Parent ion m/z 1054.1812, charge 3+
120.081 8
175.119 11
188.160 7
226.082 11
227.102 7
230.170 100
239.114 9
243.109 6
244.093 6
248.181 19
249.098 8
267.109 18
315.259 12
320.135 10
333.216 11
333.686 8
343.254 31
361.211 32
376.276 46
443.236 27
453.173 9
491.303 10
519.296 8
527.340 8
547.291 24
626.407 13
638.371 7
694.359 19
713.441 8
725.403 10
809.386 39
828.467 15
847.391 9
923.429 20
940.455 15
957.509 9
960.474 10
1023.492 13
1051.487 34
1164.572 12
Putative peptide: (+229.16)-LPSVSDENENQLAGDGPALLTTSDGAM(+15.99)GR (probable, 90%)
Formula: C127[13C]4H215N36[15N]O51S | Calculated mass: 3159.5193 Da | Error: +0.8 ppm | Cleavages seen: 7 of 28 | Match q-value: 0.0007 | Source protein: Consortin, connexin sorting protein (Cnst, A0A8I5ZKG8) | Organism: Rattus norvegicus | Stretches of unproven order: P2-S3, N8-G28
Assignments: y1 175.119 | whole tag 230.170 | a1 315.259 | b1 343.254 | y5-CH4SO 443.236 | b3 527.340 | b4 626.407 | b5 713.441 | b6 828.467 | y9-CH4SO 847.391 | b7 957.509 | y10-CH4SO 960.474

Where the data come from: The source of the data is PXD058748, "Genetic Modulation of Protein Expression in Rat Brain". Sample organism: Rattus norvegicus. Sample conditions: material: whole brain. Cleaved with trypsin. Data were collected with HCD fragmentation on Orbitrap Fusion.